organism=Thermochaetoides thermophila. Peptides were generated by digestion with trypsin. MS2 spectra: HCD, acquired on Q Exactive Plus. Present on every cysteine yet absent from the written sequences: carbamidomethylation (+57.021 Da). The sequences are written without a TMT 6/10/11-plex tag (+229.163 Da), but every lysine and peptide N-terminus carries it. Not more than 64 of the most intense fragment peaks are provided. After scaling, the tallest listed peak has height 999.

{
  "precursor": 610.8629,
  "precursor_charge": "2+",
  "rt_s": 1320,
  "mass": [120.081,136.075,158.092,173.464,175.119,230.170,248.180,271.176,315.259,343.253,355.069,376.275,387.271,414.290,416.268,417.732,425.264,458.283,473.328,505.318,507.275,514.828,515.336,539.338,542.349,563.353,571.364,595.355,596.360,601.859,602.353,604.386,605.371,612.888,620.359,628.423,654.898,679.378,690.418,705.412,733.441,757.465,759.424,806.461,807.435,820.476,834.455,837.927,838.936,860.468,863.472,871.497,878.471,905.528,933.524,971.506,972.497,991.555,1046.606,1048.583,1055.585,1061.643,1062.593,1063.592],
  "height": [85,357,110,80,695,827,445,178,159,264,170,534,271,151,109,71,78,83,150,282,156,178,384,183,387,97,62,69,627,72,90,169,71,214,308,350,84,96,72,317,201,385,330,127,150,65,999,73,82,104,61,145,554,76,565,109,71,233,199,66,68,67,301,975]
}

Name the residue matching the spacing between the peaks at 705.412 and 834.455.
Delta = 129.043; match: glutamate (E) (residue mass 129.043).

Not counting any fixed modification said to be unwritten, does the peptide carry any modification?
No.

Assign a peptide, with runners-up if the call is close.
1) LAQYEVLR (confident)

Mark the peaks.
imm(Y) = 136.075, y1-NH3 = 158.092, y1 = 175.119, cleaved tag = 230.170, y2-NH3 = 271.176, a1 = 315.259, b1 = 343.253, y3 = 387.271, b2 = 414.290, b3 = 542.349, p-H2O^2 = 601.859, p-NH3^2 = 602.353, y5 = 679.378, b4 = 705.412, a5 = 806.461, y6 = 807.435, b5 = 834.455, y7-H2O = 860.468, y7 = 878.471, a6 = 905.528, b6 = 933.524, b7 = 1046.606